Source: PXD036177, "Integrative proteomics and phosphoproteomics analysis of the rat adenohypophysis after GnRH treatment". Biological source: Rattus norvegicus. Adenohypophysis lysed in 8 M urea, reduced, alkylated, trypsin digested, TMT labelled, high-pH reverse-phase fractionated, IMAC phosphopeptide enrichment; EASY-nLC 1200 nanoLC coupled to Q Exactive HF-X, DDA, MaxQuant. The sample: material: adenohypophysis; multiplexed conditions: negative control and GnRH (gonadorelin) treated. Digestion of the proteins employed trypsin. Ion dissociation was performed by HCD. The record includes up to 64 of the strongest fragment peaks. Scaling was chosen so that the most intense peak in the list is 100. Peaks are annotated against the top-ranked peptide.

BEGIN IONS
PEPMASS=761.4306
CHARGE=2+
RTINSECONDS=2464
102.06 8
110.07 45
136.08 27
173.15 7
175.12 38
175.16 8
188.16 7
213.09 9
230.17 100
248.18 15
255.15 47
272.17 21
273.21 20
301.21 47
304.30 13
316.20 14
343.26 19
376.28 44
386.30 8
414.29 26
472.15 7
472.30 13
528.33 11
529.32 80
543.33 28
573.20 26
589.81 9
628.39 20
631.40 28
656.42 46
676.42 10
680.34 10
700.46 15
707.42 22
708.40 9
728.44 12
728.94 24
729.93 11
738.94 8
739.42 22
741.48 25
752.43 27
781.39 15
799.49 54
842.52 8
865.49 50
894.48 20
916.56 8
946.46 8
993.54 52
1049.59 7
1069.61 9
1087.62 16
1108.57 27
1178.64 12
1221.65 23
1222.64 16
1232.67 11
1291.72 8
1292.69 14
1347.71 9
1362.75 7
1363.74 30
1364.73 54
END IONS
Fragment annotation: 175.12 [y1]; 272.17 [y2]; 680.34 [y6]; 781.39 [y7]; 894.48 [y8]; 993.54 [y9]; 1108.57 [y10]; 1221.65 [y11]; 301.21 [b1]; 414.29 [b2]; 529.32 [b3]; 628.39 [b4]; 741.48 [b5]; 842.52 [b6]; 1087.62 [b9]; 255.15 [y2-NH3]; 1069.61 [b9-H2O]; 1232.67 [b10-H2O]; 273.21 [a1]; 386.30 [a2]; 752.43 [precursor-H2O(2+)]; 136.08 [imm(Y)]; 230.17 [cleaved tag]
Leading candidate: [TMT6plex]-AIDVLTTGSYPR
ID confidence: confident
Competing matches: none in contention
Mods: a TMT 6/10/11-plex tag on the N-terminus | Molecular formula: C65[13C]4H113N16[15N]O21 | Mass error: +4.3 ppm | Bonds covered: 9 of 11 | Observed mass: 1520.847 Da